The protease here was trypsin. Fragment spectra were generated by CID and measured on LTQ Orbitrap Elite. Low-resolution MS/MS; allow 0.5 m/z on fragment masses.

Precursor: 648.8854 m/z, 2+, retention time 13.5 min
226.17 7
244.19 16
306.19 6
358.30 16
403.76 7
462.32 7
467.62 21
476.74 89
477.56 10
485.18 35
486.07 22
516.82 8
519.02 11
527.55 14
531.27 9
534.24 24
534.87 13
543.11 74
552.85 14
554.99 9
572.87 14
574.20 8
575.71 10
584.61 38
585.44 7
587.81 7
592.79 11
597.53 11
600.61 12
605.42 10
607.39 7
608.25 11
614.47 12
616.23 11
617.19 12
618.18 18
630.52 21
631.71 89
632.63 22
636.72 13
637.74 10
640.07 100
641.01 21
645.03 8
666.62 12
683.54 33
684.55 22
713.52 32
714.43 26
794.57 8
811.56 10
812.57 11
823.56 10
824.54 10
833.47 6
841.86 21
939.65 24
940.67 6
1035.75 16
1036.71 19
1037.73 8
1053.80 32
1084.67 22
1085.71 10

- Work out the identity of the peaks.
  226.17 = y2-H2O | 244.19 = y2 | 358.30 = y3 | 485.18 = y8²⁺ | 543.11 = y9²⁺ | 584.61 = b5 | 585.44 = b5+i | 614.47 = y5 | 640.07 = p-H2O²⁺ | 683.54 = b6 | 713.52 = y6 | 794.57 = b7-NH3 | 811.56 = b7 | 824.54 = y7-NH3 | 939.65 = b8 | 940.67 = b8+i | 1035.75 = b9-H2O | 1036.71 = b9-NH3 | 1037.73 = b9-NH3+i | 1053.80 = b9 | 1084.67 = y9 | 1085.71 = y9+i

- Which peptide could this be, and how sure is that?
    LVDQKVQKNPK (almost certain)

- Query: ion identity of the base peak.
  The signal at m/z 640.07 is annotated p-H2O²⁺: the whole peptide after loss of water.

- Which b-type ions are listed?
  b5, b6, b7, b8 and b9.